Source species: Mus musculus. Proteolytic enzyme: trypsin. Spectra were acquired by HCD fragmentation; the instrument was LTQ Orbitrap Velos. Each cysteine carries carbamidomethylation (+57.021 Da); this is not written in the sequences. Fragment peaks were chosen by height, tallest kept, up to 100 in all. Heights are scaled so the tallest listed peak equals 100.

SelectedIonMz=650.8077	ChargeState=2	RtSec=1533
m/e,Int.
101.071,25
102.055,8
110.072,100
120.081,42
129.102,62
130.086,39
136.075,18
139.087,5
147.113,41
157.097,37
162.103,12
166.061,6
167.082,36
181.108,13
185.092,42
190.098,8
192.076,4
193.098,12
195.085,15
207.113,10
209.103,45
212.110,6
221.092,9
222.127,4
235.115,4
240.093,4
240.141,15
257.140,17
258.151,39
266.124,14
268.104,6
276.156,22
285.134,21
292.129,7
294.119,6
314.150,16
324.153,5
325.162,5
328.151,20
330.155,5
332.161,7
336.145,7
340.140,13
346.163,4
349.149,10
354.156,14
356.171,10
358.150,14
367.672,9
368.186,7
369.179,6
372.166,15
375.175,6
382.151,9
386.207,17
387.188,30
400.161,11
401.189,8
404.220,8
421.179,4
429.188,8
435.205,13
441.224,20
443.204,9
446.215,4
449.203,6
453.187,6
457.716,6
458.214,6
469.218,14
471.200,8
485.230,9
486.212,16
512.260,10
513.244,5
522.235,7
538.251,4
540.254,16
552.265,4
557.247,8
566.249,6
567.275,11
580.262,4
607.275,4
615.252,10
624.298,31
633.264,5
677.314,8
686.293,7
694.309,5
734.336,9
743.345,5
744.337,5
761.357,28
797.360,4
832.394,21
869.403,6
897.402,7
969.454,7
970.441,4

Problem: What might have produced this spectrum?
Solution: PSFHAHGYQEK
Reliability: 0.99

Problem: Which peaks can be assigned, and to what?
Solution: 101.071 [immonium Q] | 102.055 [immonium E] | 110.072 [immonium H] | 120.081 [immonium F] | 129.102 [y1-H2O] | 130.086 [y1-NH3] | 136.075 [immonium Y] | 147.113 [y1] | 157.097 [a2] | 167.082 [b2-H2O] | 181.108 [HA-CO internal] | 185.092 [b2] | 193.098 [GY-CO internal] | 195.085 [HG internal] | 209.103 [HA internal] | 221.092 [GY internal] | 257.140 [FH-CO internal] | 266.124 [AHG internal] | 276.156 [y2] | 285.134 [FH internal] | 292.129 [YQ internal] | 314.150 [b3-H2O] | 330.155 [b6-H2O 2+] | 332.161 [b3] | 346.163 [HAH internal] | 349.149 [GYQ internal] | 354.156 [SFH-H2O internal] | 356.171 [FHA internal] | 358.150 [HGY internal] | 367.672 [b7 2+] | 372.166 [SFH internal] | 386.207 [y3-H2O] | 387.188 [y3-NH3] | 429.188 [AHGY internal] | 441.224 [a4] | 443.204 [SFHA internal] | 449.203 [b8 2+] | 469.218 [b4] | 485.230 [y8 2+] | 486.212 [HGYQ internal] | 512.260 [a5] | 540.254 [b5] | 567.275 [y4] | 607.275 [y5-NH3] | 624.298 [y5] | 677.314 [b6] | 734.336 [b7] | 743.345 [y6-H2O] | 744.337 [y6-NH3] | 761.357 [y6] | 832.394 [y7] | 869.403 [a8] | 897.402 [b8] | 969.454 [y8]

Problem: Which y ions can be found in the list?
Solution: y1, y2, y4, y5, y6, y7 and y8.